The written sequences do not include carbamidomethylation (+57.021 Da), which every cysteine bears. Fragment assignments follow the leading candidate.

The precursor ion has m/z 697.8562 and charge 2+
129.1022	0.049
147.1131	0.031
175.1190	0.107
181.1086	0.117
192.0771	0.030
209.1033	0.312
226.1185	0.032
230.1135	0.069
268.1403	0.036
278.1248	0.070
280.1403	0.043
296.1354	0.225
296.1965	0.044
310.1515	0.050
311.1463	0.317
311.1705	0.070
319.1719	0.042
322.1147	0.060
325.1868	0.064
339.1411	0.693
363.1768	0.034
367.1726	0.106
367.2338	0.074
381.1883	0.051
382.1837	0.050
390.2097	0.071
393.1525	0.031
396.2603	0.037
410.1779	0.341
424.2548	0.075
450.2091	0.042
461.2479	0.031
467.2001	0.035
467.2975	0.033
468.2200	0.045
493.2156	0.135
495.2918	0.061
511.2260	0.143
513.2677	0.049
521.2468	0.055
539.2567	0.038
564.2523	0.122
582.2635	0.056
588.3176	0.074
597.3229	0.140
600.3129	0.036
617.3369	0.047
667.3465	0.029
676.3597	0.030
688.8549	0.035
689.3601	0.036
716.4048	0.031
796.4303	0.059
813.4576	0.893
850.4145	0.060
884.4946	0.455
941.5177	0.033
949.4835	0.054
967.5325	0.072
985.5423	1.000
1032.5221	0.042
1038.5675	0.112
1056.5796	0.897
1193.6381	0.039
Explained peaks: 985.5423 is y_10, 1056.5796 is y_11, 813.4576 is y_8, 339.1411 is b_3, 884.4946 is y_9, 410.1779 is b_4, 311.1463 is a_3, 209.1033 is int(AH), 511.2260 is b_5, 597.3229 is y_12++, 493.2156 is b_5-H2O, 564.2523 is b_6-H2O, 181.1086 is int(AH-CO), 1038.5675 is y_11-H2O, 175.1190 is y_1, 424.2548 is int(PVNI), 588.3176 is y_12-H2O++, 967.5325 is y_10-H2O, 390.2097 is y_4, 311.1705 is int(PVN), 495.2918 is int(PVNIA), 796.4303 is y_8-NH3, 582.2635 is b_6, 381.1883 is int(AHAT), 310.1515 is int(HAT), 382.1837 is a_4, 617.3369 is y_6, 280.1403 is int(AHA), 319.1719 is y_3, 1193.6381 is y_12, 689.3601 is precursor-H2O++ M+1, 600.3129 is y_6-NH3, 688.8549 is precursor-H2O++, 716.4048 is y_7
Hits:
1. (+43.01)-SAHATAPVNIAGSR, probability 90%
Mods: carbamylation on the N-terminus; Chemical formula: C57H95N21O20; Monoisotopic mass: 1393.7062 Da; Precursor error: -6.0 ppm; Explained intensity: 81%; Backbone bonds with an ion: 10 of 13; Source protein: Serine/arginine repetitive matrix protein 2 (SRRM2, Q9UQ35); Residues: 2343-2356; Measured neutral mass: 1393.698 Da; Residues whose order the peaks leave open: S1-A2, N9-I10, G12-S13

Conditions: The sample comes from Homo sapiens. Sample conditions: clinical group: histologically normal; time: adult; material: CD4+ T cells; extract: basic reversed-phase peptide fractionation; method: basic reversed-phase fractionation, LTQ Orbitrap Elite; fraction: 01. For digestion, trypsin was used. Precursor fragmentation: HCD.